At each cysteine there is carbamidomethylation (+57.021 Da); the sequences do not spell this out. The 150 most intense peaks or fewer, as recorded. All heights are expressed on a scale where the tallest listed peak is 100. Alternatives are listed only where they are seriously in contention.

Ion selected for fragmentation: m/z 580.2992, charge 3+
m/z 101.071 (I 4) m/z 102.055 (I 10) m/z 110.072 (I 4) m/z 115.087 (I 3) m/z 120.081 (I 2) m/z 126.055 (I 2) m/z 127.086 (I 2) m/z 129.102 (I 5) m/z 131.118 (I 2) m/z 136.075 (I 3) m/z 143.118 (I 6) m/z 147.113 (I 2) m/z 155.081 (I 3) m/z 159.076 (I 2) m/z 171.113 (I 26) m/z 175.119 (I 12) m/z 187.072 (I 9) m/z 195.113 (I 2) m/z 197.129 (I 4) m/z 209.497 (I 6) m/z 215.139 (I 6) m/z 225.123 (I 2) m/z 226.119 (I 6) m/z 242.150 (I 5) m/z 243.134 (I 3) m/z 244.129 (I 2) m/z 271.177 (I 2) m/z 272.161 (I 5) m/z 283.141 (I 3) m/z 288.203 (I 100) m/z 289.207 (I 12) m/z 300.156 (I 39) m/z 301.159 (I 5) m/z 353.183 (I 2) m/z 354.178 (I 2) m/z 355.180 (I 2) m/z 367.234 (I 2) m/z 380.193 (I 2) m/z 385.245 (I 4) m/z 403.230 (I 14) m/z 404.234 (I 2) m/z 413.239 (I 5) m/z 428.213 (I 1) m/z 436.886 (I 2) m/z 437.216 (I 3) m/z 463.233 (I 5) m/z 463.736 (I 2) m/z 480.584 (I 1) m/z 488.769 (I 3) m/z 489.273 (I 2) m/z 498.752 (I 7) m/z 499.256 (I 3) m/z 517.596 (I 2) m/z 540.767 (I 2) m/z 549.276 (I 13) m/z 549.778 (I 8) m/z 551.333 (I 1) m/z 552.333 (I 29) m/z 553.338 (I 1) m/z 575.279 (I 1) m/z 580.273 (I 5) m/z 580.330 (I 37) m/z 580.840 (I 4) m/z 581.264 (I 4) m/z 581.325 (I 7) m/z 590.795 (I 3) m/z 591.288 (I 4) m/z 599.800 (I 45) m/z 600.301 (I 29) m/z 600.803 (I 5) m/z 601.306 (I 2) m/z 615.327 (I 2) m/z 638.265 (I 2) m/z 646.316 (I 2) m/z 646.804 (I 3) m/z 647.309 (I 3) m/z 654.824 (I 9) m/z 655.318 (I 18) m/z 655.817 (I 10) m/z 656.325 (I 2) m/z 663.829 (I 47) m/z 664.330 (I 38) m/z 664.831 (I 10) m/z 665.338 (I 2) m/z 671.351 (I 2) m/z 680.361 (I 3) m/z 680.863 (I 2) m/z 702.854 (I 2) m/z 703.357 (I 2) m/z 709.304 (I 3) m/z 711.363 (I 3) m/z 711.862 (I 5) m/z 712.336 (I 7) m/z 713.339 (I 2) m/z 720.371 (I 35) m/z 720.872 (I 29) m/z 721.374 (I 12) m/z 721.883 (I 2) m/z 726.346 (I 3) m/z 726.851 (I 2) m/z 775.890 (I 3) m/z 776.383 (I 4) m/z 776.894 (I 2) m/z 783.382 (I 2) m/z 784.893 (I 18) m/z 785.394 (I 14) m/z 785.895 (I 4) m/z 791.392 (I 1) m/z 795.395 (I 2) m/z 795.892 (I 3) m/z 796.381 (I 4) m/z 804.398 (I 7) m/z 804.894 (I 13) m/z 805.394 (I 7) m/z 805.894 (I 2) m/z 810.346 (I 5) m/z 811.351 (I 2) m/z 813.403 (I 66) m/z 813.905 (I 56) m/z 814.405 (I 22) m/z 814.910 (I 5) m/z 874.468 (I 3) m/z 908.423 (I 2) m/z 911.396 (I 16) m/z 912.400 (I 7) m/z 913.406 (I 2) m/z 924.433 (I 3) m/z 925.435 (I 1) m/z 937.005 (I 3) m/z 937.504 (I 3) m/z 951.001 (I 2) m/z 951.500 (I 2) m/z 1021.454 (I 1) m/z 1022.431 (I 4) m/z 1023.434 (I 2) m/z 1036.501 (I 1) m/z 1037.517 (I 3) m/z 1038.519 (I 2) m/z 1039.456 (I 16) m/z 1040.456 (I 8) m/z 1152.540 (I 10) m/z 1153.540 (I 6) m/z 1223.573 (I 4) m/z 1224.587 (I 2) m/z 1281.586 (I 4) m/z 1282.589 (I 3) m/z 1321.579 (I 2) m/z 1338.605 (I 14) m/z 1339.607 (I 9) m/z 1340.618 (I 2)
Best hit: LGELQTTAGRHGDDLR (secure)
Modified residues: none; Chemical formula: C71H119N25O26; Theoretical neutral mass: 1737.8758 Da; Mass error: -0.0 ppm; Explained intensity: 72%; Precursor neutral mass: 1737.876 Da; Order taken from the database: G9-R10, G12-D13
Peak labels:
101.071 Q immonium
102.055 E immonium
110.072 H immonium
143.118 a2
159.076 int GE-CO
171.113 b2
175.119 y1
187.072 int GE
215.139 int EL-CO
225.123 int EL-H2O
242.150 int LQ
243.134 int EL
271.177 y2-NH3
272.161 a3
288.203 y2
289.207 y2+i
300.156 b3
301.159 b3+i
385.245 a4
403.230 y3
404.234 y3+i
413.239 b4
428.213 int GELQ
463.233 y8²⁺
463.736 y8²⁺+i
480.584 y13³⁺
498.752 y9²⁺
499.256 y9²⁺+i
540.767 y10-NH3²⁺
549.276 y10²⁺
549.778 y10²⁺+i
575.279 y5
590.795 y11-H2O²⁺
591.288 y11-NH3²⁺
599.800 y11²⁺
600.301 y11²⁺+i
600.803 y11²⁺+2i
601.306 y11²⁺+3i
654.824 y12-H2O²⁺
655.318 y12-NH3²⁺
655.817 y12-NH3²⁺+i
656.325 y12-NH3²⁺+2i
663.829 y12²⁺
664.330 y12²⁺+i
664.831 y12²⁺+2i
665.338 y12²⁺+3i
711.363 y13-H2O²⁺
711.862 y13-NH3²⁺
712.336 y6
713.339 y6+i
720.371 y13²⁺
720.872 y13²⁺+i
721.374 y13²⁺+2i
726.346 b14²⁺
726.851 b14²⁺+i
775.890 y14-H2O²⁺
776.383 y14-NH3²⁺
784.893 y14²⁺
785.394 y14²⁺+i
785.895 y14²⁺+2i
804.398 y15-H2O²⁺
804.894 y15-NH3²⁺
805.394 y15-NH3²⁺+i
805.894 y15-NH3²⁺+2i
813.403 y15²⁺
813.905 y15²⁺+i
814.405 y15²⁺+2i
814.910 y15²⁺+3i

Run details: organism=Homo sapiens. Sample details: material: stimulated saliva; extract: LysC and trypsin digest; method: nano-LC C18 reversed phase, Q Exactive HF, top12 DDA HCD. Cleaved with trypsin. Spectra were acquired by HCD fragmentation.